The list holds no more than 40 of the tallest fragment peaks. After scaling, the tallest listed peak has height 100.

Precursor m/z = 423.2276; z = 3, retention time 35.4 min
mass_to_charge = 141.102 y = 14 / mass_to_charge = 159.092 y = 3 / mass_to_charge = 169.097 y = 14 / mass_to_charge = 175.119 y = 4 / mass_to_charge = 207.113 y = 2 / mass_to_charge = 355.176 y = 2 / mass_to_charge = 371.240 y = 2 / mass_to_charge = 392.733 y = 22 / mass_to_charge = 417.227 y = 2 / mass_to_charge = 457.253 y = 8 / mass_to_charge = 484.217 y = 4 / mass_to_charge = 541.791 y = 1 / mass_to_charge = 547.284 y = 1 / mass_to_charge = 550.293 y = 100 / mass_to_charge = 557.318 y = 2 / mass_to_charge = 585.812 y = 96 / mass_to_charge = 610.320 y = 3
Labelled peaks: 550.293 y8 2+ | 585.812 y9 2+ | 392.733 y6 2+ | 141.102 a2 | 169.097 b2 | 457.253 y7 2+ | 484.217 b4 | 175.119 y1 | 159.092 imm(W) | 371.240 y3 | 355.176 b3 | 557.318 y4 | 417.227 parent-H2O 3+ | 547.284 b9 2+
Putative IDs:
1) PAWEARWPVR - very strong
Elemental formula: C60H86N18O13; Precursor error: -0.9 ppm; Measured neutral mass: 1266.661 Da

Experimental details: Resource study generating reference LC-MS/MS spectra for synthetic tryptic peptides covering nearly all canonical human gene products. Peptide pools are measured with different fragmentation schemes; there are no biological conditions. Sample conditions: run type: standard. Dissociation method: HCD. The peptides are synthetic standards.